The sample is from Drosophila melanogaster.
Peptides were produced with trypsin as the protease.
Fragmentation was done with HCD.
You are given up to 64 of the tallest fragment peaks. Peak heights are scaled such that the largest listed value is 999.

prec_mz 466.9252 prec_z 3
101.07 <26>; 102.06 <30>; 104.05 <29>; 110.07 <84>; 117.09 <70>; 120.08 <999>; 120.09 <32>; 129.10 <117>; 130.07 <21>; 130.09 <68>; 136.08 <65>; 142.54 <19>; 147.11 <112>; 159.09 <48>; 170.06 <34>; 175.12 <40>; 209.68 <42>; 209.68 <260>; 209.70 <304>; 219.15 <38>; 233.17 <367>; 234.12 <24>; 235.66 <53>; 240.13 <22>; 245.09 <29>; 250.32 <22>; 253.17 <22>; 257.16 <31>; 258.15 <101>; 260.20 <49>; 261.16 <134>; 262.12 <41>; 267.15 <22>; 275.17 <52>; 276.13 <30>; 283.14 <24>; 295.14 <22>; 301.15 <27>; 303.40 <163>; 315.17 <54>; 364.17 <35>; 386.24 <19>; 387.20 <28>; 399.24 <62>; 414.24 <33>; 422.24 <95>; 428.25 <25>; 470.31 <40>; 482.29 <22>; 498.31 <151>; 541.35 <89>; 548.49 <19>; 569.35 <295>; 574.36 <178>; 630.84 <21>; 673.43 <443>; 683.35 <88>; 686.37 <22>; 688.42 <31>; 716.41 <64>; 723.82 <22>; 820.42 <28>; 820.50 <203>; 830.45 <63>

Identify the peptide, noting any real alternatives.
LREVAFNFFQK, confident, 99%

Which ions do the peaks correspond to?
101.07  imm(Q)
102.06  imm(E)
120.08  imm(F)
129.10  y1-H2O
130.09  y1-NH3
147.11  y1
253.17  b2-NH3
257.16  y2-H2O
258.15  y2-NH3
275.17  y2
399.24  b3
422.24  y3
470.31  a4
498.31  b4
541.35  a5
569.35  b5
683.35  y5
688.42  a6
716.41  b6
830.45  b7